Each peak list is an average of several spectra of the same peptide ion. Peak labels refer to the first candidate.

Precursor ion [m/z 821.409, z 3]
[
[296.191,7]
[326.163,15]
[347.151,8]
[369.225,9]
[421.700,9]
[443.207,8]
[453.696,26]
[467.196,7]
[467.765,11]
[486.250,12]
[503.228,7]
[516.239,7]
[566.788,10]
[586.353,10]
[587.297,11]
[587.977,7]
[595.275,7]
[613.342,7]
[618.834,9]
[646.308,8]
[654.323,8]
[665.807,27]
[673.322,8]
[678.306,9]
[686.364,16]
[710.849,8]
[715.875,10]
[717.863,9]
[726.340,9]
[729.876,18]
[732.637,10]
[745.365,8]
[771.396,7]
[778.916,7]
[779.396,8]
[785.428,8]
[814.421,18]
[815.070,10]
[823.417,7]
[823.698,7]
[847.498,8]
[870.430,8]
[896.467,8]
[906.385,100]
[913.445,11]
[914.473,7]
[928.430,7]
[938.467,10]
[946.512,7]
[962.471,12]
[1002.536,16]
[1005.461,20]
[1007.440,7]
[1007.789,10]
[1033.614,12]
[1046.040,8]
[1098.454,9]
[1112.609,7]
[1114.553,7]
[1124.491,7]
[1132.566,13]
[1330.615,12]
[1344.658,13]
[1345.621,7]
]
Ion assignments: y8 906.385, y8^2+ 453.696, y9 1005.461, y9^2+ 503.228, y12 1330.615, y12^2+ 665.807, y17^2+ 938.467, b5 486.250, b6 587.297, b7 686.364, b8 785.428, b9 914.473, b11 1132.566, b13 1344.658, y8-CH4SO^2+ 421.700, b9-H2O 896.467, b11-H2O 1114.553, int. PDI 326.163
Possible identities: {"LGSEVTVVEFAPDIVPSM(+15.99)DGEVR": "90%"}
Chemical formula: C107H172N26O38S; Theoretical neutral mass: 2461.2047 Da; Intensity explained: 44%; Order not shown by the fragments: L1-V5, F10-A11, P12-D13, P16-R23

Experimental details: Sample species: Zea mays. The spectra were recorded with CID fragmentation.